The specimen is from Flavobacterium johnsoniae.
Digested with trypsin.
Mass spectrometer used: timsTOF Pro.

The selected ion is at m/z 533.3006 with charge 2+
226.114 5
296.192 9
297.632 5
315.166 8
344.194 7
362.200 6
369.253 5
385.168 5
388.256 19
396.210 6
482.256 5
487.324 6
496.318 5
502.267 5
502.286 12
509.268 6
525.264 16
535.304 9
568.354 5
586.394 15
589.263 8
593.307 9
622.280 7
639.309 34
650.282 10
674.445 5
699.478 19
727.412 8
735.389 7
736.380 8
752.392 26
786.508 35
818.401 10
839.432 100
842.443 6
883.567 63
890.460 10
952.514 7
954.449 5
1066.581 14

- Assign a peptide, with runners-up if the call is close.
  LISINYQSK 99%

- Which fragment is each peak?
  296.19 is b3-H2O, 315.17 is int(SIN), 344.19 is y3-H2O, 362.20 is y3, 525.26 is y4, 622.28 is y5-NH3, 639.31 is y5, 752.39 is y6, 839.43 is y7, 952.51 is y8

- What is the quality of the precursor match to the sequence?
  Computed m/z 533.3006, giving 0.0 ppm error.

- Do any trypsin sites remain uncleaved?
  Zero.

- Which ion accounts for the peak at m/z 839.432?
  What appears at m/z 839.432 is y7, namely the last 7 residues (SINYQSK), charge 1+.